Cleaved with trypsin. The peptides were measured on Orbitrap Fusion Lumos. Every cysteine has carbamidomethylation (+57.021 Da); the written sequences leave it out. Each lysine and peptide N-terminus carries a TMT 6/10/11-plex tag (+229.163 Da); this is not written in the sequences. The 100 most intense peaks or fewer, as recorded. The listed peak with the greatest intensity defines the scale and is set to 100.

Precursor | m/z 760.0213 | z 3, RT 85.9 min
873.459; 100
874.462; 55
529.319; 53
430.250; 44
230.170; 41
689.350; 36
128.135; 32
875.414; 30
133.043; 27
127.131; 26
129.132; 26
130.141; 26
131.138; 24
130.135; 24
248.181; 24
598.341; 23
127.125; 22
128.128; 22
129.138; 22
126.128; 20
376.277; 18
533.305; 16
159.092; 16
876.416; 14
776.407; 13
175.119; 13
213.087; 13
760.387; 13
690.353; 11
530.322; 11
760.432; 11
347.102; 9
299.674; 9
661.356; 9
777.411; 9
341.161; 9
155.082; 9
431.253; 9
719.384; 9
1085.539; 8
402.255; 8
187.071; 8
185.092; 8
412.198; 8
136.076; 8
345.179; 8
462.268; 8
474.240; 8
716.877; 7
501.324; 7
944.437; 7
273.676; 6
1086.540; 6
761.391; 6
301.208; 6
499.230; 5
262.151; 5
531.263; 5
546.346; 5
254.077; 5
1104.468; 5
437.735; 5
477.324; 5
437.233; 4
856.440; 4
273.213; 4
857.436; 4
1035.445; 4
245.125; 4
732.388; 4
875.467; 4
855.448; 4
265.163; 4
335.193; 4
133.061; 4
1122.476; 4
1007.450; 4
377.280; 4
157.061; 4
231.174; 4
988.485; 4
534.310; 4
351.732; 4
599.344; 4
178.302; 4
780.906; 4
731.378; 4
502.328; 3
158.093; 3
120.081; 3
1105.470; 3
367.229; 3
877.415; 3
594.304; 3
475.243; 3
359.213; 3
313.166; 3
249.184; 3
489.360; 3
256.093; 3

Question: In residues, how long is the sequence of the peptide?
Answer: A total of 19 residues.

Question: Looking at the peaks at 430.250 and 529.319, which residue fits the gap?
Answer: For a gap of 99.069, the match is valine (V), with residue mass 99.068.

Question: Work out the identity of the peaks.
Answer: 175.119: y1 +R | 262.151: y2 +S | 462.268: y4 +SI | 533.305: y5 +A | 719.384: y6 +W | 776.407: y7 +G | 873.459: y8 +P | 437.233: y8^2+ | 988.485: y9 +D | 1085.539: y10 +P | 301.208: b1 +A | 430.250: b2 +E | 529.319: b3 +V | 689.350: b4 +C | 875.414: b6 +AD | 1035.445: b7 +C | 1122.476: b8 +S | 158.093: y1-17 | 245.125: y2-17 | 855.448: y8-18 | 856.440: y8-17 | 1104.468: b8-18 | 273.213: a1 | 402.255: a2 | 501.324: a3 | 661.356: a4 | 1007.450: a7 | 155.082: PG internal | 185.092: PD-28 internal | 187.071: AD internal | 213.087: PD internal | 341.161: PGW internal | 347.102: CAD internal | 412.198: PGWA internal | 499.230: PGWAS internal | 133.043: imm. C(cam) | 159.092: imm. W | 230.170: cleaved tag | 126.128: tag reporter | 127.125: tag reporter | 127.131: tag reporter | 128.128: tag reporter | 128.135: tag reporter | 129.132: tag reporter | 129.138: tag reporter | 130.135: tag reporter | 130.141: tag reporter | 131.138: tag reporter | 231.174: cleaved tag M+1 | 431.253: b2 M+1 | 437.735: y8^2+ M+1 | 502.328: a3 M+1 | 530.322: b3 M+1 | 534.310: y5 M+1 | 690.353: b4 M+1 | 777.411: y7 M+1 | 857.436: y8-17 M+1 | 874.462: y8 M+1 | 875.467: y8 M+2 | 876.416: b6 M+1 | 877.415: b6 M+2 | 1086.540: y10 M+1 | 1105.470: b8-18 M+1

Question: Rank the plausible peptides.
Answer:
- AEVCADCSAPDPGWASISR - 99%

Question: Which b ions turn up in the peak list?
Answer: b1, b2, b3, b4, b6, b7 and b8.

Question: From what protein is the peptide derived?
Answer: ARF GTPase-activating protein GIT1 (Git1, Q68FF6), residues 8 to 26.

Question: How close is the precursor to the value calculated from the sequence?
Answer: Error in ppm: +2.8 (calculated m/z 760.0192).

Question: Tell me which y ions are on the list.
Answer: y1, y2, y4, y5, y6, y7, y8, y9 and y10.